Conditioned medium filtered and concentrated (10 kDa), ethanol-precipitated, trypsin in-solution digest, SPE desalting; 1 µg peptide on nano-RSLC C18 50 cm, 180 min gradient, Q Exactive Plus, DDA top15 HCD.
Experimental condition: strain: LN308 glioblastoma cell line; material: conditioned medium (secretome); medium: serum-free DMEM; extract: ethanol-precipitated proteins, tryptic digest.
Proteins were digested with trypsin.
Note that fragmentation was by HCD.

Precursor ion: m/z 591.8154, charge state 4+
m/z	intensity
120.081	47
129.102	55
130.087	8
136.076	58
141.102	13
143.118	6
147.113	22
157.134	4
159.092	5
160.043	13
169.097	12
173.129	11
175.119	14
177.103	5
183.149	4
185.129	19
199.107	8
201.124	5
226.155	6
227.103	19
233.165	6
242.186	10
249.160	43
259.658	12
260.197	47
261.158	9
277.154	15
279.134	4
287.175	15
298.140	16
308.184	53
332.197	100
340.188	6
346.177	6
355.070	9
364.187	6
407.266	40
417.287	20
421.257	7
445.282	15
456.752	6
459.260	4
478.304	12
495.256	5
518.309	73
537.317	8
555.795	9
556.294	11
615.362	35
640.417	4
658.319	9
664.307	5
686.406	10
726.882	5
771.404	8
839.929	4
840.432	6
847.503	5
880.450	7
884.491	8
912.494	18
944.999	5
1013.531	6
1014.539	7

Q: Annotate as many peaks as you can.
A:
y_1	175.119
y_3	421.257
y_4	518.309
y_4^2	259.658
y_5	615.362
y_5^2	308.184
y_6	686.406
y_8	912.494
y_8^2	456.752
y_15^2	880.450
b_2	277.154
b_3	364.187
b_12^2	726.882
b_14^2	839.929
b_3-H2O	346.177
b_4-H2O	459.260
b_8-H2O^2	495.256
a_2	249.160
int(AP-CO)	141.102
int(AP)	169.097
int(SL-CO)	173.129
int(PE-CO)	199.107
int(SL)	201.124
int(PK)	226.155
int(PE)	227.103
int(LK)	242.186
int(PEA)	298.140
F immonium	120.081
Y immonium	136.076
b_14^2 13C	840.432

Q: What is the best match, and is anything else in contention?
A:
1. IYSLKIEC[Carbamidomethyl]GPKYPEAPPFVR (prob. 99%)